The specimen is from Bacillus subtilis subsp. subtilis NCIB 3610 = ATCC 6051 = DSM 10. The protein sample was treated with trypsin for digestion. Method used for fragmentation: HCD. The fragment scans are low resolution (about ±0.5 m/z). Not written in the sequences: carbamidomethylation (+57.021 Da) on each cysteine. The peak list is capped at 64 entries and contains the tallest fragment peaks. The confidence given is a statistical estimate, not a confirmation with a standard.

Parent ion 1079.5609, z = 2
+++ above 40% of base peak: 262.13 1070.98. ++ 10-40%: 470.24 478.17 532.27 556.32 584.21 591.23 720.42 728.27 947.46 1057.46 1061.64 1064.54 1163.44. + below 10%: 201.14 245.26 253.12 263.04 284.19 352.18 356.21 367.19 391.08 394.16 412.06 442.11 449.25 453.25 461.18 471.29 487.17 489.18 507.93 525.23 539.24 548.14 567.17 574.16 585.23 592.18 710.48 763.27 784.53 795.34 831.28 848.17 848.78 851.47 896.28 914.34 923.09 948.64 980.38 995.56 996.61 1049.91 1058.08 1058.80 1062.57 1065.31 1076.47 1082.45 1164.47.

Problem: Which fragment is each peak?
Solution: 201.14 b2 | 262.13 y2 | 391.08 y3 | 453.25 b4-NH3 | 461.18 y4-NH3 | 470.24 b4 | 471.29 b4 iso1 | 478.17 y4 | 556.32 a5 | 567.17 b5-NH3 | 574.16 y5-NH3 | 584.21 b5 | 585.23 b5 iso1 | 591.23 y5 | 592.18 y5 iso1 | 720.42 y6 | 795.34 b7 | 831.28 y7-NH3 | 923.09 y16++ | 947.46 y8 | 948.64 y8 iso1 | 995.56 b9 | 996.61 b9 iso1 | 1064.54 b10-H2O | 1070.98 precursor-H2O++ | 1076.47 y9 | 1082.45 b10 | 1163.44 y10 | 1164.47 y10 iso1

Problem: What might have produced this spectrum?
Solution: SLLRNPNTVSEVQELSESR (prob. 0.99)

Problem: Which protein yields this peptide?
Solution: 2-oxoglutarate dehydrogenase E1 component (odhA, P23129), residues 787 to 805.

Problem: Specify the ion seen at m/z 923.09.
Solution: m/z 923.09 represents y16++, namely the last 16 residues (RNPNTVSEVQELSESR), charge 2+.

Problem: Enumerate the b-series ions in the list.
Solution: b2, b4, b5, b7, b9 and b10.

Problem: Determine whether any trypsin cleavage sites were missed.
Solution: 1 (after R4).